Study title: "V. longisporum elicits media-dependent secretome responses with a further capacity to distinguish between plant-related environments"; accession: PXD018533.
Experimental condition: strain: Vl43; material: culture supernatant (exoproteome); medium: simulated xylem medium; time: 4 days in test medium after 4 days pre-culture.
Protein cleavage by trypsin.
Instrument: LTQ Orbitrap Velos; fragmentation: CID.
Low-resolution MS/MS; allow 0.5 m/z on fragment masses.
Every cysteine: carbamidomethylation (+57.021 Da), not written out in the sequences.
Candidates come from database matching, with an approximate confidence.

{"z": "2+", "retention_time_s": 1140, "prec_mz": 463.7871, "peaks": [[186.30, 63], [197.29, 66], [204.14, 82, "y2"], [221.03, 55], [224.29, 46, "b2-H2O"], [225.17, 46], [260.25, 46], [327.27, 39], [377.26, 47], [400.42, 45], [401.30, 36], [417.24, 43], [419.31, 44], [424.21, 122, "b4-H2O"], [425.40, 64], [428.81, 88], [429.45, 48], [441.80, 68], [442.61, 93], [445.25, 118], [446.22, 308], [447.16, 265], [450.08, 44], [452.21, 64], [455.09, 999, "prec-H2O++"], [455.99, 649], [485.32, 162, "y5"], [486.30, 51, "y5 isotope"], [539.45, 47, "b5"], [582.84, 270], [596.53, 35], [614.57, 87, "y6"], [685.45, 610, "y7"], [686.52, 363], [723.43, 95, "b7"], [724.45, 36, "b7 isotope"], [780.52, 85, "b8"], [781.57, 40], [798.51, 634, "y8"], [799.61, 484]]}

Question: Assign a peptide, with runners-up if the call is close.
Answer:
#1 KLAEPALGK - confident